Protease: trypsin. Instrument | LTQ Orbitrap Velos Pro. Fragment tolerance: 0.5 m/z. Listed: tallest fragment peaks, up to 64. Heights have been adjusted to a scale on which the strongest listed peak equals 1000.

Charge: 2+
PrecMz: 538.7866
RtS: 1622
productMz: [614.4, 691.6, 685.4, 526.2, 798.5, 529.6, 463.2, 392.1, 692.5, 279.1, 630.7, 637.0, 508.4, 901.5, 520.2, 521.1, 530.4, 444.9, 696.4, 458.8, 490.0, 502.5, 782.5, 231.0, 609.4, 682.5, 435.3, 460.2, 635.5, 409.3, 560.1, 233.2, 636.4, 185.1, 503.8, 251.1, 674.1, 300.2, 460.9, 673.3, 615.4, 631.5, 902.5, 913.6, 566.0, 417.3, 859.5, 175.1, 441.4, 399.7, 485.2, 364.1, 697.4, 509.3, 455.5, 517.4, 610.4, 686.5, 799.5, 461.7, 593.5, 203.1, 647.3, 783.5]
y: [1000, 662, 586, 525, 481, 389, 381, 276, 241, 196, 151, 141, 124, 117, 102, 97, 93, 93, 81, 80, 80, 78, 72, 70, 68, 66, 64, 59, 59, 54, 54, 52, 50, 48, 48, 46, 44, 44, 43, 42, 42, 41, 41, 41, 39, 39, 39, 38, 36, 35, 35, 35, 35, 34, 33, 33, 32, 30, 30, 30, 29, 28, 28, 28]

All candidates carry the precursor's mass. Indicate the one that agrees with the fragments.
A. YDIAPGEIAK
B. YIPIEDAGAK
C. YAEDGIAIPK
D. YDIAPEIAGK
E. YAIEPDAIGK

Answer: A
Series b and y, matched ions: 12 for A, 4 for B, 3 for C, 10 for D and 1 for E.

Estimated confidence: 99%
What each peak is: 614.4 [y6]; 685.4 [y7]; 798.5 [y8]; 529.6 [precursor-H2O++]; 463.2 [b4]; 392.1 [b3]; 279.1 [b2]; 435.3 [a4]; 251.1 [a2]; 615.4 [y6 13C]; 913.6 [y9]; 859.5 [b8]; 399.7 [y8++]; 364.1 [a3]; 517.4 [y5]; 686.5 [y7 13C]; 799.5 [y8 13C]